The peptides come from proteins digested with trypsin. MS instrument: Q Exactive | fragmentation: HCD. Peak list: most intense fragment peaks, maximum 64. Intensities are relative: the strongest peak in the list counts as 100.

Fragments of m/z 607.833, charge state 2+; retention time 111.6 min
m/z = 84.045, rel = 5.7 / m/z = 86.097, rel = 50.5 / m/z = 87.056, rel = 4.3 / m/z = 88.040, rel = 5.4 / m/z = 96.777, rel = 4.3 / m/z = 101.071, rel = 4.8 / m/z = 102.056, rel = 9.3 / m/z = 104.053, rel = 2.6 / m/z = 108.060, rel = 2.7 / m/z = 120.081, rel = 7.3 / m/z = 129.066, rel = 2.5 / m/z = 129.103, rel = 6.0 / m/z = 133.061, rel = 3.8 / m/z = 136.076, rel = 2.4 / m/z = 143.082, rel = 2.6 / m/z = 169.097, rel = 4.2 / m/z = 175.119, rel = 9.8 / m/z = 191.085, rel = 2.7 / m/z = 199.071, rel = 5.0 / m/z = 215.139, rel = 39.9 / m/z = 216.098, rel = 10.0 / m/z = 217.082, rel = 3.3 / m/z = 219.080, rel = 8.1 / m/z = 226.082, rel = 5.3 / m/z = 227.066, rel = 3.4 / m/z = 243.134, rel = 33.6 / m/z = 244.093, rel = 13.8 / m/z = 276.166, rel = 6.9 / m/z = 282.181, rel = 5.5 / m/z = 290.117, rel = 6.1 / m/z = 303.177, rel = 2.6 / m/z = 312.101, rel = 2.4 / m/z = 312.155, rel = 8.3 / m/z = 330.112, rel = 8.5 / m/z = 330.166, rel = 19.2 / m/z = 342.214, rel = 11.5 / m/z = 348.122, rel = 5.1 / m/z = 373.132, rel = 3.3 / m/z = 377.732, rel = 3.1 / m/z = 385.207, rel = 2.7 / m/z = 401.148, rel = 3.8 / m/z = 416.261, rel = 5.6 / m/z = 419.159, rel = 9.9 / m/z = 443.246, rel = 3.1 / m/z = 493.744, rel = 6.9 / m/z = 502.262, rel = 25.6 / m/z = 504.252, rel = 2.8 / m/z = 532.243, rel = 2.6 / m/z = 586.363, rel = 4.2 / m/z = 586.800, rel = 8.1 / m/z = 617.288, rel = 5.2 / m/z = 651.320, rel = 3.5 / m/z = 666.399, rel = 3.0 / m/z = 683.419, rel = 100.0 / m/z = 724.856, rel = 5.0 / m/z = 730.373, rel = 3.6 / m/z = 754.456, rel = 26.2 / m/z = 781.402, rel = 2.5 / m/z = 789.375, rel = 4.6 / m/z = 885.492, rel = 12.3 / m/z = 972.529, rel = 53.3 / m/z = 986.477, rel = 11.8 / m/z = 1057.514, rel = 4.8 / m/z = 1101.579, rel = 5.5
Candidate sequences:
* IESMAPGIIQR (confidence 99%)
Mods: none | Chemical formula: C52H91N15O16S | Bond coverage: 9 of 10 | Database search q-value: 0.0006 | Termini: one end was not made by the enzyme | Residues whose order the peaks leave open: G7-I8
Assignments: 175.119 [y1], 303.177 [y2], 416.261 [y3], 586.363 [y5], 683.419 [y6], 342.214 [y6²⁺], 754.456 [y7], 377.732 [y7²⁺], 885.492 [y8], 972.529 [y9], 1101.579 [y10], 243.134 [b2], 330.166 [b3], 532.243 [b5], 666.399 [y6-NH3], 312.155 [b3-H2O], 215.139 [a2], 504.252 [a5], 169.097 [internal-AP], 191.085 [internal-SM-CO], 199.071 [internal-ES-H2O], 217.082 [internal-ES], 219.080 [internal-SM], 290.117 [internal-SMA], 330.112 [internal-ESM-H2O], 348.122 [internal-ESM], 419.159 [internal-ESMA], 84.045 [immonium E-H2O], 86.097 [immonium L/I], 101.071 [immonium Q], 102.056 [immonium E], 104.053 [immonium M]